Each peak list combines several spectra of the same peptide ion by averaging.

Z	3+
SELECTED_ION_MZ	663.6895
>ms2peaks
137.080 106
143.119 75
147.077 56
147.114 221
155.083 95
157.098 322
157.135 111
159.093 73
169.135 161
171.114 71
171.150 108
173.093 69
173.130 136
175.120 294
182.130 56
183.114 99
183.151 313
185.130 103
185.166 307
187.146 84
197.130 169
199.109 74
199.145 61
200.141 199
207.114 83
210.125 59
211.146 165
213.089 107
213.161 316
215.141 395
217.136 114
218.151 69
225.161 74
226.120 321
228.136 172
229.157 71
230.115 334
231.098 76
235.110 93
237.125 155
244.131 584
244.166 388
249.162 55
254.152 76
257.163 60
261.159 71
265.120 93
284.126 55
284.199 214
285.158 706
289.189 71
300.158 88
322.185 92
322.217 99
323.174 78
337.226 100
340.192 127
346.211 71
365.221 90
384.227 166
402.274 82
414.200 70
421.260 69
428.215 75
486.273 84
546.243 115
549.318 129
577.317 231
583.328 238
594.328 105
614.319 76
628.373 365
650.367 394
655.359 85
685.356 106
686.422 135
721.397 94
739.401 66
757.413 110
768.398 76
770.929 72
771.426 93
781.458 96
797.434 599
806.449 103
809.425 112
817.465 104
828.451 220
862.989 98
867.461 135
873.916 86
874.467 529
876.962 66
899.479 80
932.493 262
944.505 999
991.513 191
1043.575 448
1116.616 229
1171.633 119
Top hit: VGGSLEAAVTLYAEPELAAK (confidence 90%)
Formula: C89H145N21O30
Matched intensity: 14%
Residues whose order the peaks leave open: V1-G2, G3-A7, V9-L11, P15-E16
Interpreted peaks: 147.114 y(1); 157.098 b(2); 200.141 y(2)-H2O; 218.151 y(2); 289.189 y(3); 402.274 y(4); 594.328 y(11)-H2O^2+; 614.319 b(7); 628.373 y(6); 685.356 b(8); 739.401 y(7)-H2O; 757.413 y(7); 828.451 y(8); 867.461 b(10)-H2O; 991.513 y(9)

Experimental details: Species sampled: Escherichia coli. Fragmentation mode: HCD.